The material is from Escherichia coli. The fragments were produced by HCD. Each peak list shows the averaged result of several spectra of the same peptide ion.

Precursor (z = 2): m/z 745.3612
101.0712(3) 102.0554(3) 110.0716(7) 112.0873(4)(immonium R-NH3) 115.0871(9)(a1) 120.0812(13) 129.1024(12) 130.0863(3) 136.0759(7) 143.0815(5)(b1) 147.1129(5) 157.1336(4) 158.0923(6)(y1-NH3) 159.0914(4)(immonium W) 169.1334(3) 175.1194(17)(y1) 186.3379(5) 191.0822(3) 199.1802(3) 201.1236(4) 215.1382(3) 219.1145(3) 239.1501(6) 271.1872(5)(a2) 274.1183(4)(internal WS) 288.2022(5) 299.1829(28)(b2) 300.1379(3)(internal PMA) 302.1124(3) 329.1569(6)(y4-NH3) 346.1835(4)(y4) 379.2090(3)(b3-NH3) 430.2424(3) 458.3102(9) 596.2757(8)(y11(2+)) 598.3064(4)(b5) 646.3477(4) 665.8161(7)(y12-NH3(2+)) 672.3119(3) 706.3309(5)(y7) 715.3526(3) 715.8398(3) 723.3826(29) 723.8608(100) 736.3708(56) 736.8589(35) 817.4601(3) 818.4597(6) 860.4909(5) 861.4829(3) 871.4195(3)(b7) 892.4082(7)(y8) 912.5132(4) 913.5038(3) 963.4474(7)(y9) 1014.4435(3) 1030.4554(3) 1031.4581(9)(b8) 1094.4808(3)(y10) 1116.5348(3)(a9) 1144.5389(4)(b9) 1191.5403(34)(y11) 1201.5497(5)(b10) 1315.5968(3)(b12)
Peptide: (+43.01)-VRPMAWSC(+57.02)LGGGR (99%)
Chemical formula: C62H100N22O17S2 | Monoisotopic mass: 1488.7078 Da | Matched intensity: 35% | Cleavages seen: 11 of 12 | From protein: Oxidoreductase YdhF (ydhF, P76187) | Position in protein: 204-216 | Species: Escherichia coli